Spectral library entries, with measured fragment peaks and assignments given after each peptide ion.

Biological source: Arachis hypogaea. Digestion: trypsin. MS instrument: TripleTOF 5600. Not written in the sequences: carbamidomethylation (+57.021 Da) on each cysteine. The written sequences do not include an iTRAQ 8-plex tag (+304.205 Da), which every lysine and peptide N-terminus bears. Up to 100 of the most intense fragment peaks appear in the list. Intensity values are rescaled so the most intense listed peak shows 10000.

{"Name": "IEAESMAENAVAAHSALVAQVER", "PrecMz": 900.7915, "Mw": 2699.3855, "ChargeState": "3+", "peaks": [[110.075, 6289], [136.078, 5347], [141.098, 3306], [143.104, 4062], [145.102, 4795], [159.096, 4219], [163.104, 3738], [175.120, 5347, "y1"], [186.096, 4055], [201.121, 3430], [201.185, 7861], [203.187, 4990], [219.196, 5117], [255.089, 5005], [304.162, 1885, "y2"], [304.234, 2812], [305.213, 4392, "whole tag"], [313.177, 1969], [323.209, 2251], [357.176, 2178, "int. QVE"], [386.221, 2251], [390.310, 1952], [404.251, 3496], [418.303, 5933, "b1"], [420.233, 3528], [424.283, 1975], [433.264, 2184], [451.307, 3206], [452.271, 4456], [474.241, 2472], [507.265, 4153], [509.292, 2278], [522.278, 3364], [533.325, 5625], [546.299, 2822, "y10-H2O(2+)"], [547.332, 5337, "b2"], [547.362, 3125], [574.293, 1881], [588.305, 1960], [590.378, 2350, "a3"], [599.324, 2025], [602.323, 6333, "y5"], [604.331, 1887], [607.313, 2184], [618.369, 2040, "b3"], [619.375, 2163], [620.350, 2487], [637.381, 2041], [701.352, 3806], [705.392, 3738], [706.434, 2168], [715.419, 1975], [733.443, 4373], [747.435, 2812], [752.410, 2334], [802.459, 2477], [814.459, 4866, "y7"], [816.418, 3135], [816.453, 3215, "b5-H2O"], [820.456, 2163], [833.463, 5728], [834.434, 10000, "b5"], [837.486, 1937], [843.460, 2163], [883.482, 2246], [885.491, 3760], [886.526, 2571], [891.482, 1964], [931.515, 2040], [932.516, 3708], [933.500, 2251], [940.533, 3506], [947.463, 1880, "b6-H2O"], [949.552, 2178], [965.476, 7476, "b6"], [972.498, 1885], [972.540, 8174, "y9"], [980.511, 1958], [1036.518, 3784, "b7"], [1036.574, 2795], [1037.503, 3530], [1047.572, 2178], [1054.566, 2949], [1108.581, 2198], [1109.570, 4373], [1109.643, 3120], [1110.608, 3105], [1165.558, 6538, "b8"], [1180.637, 8452, "y11"], [1251.667, 6255, "y12"], [1251.721, 5005], [1253.695, 2023], [1279.604, 2477, "b9"], [1350.635, 6904], [1350.662, 4712, "b10"], [1350.745, 3584, "y13"], [1421.799, 2246, "y14"], [1494.796, 2163], [1732.970, 1875], [2000.020, 2134, "b17"]]}
Assignment confidence: 99%

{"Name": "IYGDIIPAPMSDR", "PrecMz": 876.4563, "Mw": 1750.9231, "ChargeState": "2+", "peaks": [[136.078, 759, "imm. Y"], [138.046, 1093], [141.103, 2510], [143.105, 1774], [145.104, 986], [145.116, 765], [147.113, 1643], [160.087, 867], [161.115, 754], [163.106, 1088], [175.118, 3760, "y1"], [201.115, 878], [201.180, 1906], [203.188, 876], [219.196, 1667], [304.225, 980], [305.209, 2413], [305.224, 544], [323.220, 716], [390.298, 1448, "a1"], [417.299, 1315], [418.297, 10000, "b1"], [420.237, 1219], [421.193, 758], [427.183, 489], [434.255, 544], [449.209, 496], [451.316, 1196], [451.330, 652], [484.226, 892, "int. PAPMS"], [527.223, 465], [534.254, 544], [535.228, 654], [546.279, 841], [553.351, 646], [555.362, 544], [562.273, 862], [580.354, 461], [581.347, 1225], [581.365, 1206, "b2"], [588.238, 1880, "y5-NH3"], [588.265, 872], [599.268, 796], [605.270, 1637, "y5"], [605.285, 1196], [617.271, 570], [638.358, 765], [645.447, 571], [663.363, 980], [676.312, 462, "y6"], [677.320, 570], [682.398, 783], [738.297, 686], [753.373, 1240], [753.393, 2860], [753.419, 2954, "b4"], [756.344, 603, "y7-NH3"], [757.344, 632], [773.339, 2629], [773.357, 5303, "y7"], [773.378, 7392], [785.361, 634], [853.450, 705], [866.480, 1693, "b5"], [866.512, 2106], [886.442, 2403, "y8"], [930.467, 541], [935.549, 568], [948.497, 539], [951.553, 783], [979.537, 1417], [979.575, 3173, "b6"], [979.634, 652], [982.492, 570, "y9-NH3"], [992.481, 646], [999.497, 3054], [999.540, 4616, "y9"], [999.590, 986], [1055.444, 650], [1114.559, 1088, "y10"], [1146.645, 1219], [1153.694, 462], [1171.569, 3344, "y11"], [1171.609, 1524], [1172.518, 544], [1197.580, 675], [1289.595, 627], [1334.611, 2090], [1334.646, 4174, "y12"], [1334.685, 5052], [1335.630, 3518], [1336.615, 970], [1344.627, 721], [1447.657, 1315], [1447.688, 4929], [1447.712, 3415], [1447.742, 4839], [1447.763, 1099], [1447.793, 1995], [1655.881, 1545]]}
Assignment confidence: 99%